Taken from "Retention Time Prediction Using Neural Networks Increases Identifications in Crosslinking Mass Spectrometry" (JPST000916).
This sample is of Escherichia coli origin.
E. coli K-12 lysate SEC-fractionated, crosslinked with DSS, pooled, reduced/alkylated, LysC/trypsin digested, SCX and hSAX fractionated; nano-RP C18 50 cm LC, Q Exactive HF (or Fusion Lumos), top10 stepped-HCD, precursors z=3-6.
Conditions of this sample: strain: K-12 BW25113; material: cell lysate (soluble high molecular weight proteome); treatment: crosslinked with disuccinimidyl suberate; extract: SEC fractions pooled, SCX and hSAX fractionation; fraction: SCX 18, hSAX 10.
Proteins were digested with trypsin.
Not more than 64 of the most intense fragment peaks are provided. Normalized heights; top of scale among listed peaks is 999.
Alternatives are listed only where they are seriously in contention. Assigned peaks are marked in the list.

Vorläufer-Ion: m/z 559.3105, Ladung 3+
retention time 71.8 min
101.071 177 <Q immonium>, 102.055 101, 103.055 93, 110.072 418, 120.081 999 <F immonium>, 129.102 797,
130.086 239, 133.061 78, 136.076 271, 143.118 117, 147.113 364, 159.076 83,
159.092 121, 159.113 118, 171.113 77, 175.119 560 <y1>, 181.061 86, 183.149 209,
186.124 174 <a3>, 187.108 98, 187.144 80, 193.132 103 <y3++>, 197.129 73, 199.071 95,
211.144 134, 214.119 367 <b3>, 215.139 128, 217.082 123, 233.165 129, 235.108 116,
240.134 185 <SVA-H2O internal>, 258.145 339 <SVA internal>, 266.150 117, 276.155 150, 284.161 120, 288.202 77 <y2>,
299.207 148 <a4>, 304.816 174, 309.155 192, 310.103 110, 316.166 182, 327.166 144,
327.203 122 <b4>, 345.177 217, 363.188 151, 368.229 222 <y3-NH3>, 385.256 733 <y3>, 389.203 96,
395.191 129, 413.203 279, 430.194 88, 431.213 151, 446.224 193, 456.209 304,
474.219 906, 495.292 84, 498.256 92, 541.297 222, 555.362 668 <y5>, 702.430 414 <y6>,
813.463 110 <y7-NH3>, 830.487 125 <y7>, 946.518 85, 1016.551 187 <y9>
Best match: GGVIFSVADQFGIPIR
Confidence in the match: near certain
Modified residues: none | Intensity explained: 41% | Source protein: Signal recognition particle receptor FtsY (ftsY, P10121) | Location: 454-469 | Species: Escherichia coli | Observed mass: 1674.910 Da | Stretches of unproven order: G1-V3, F5-V7, A8-D9, G12-I13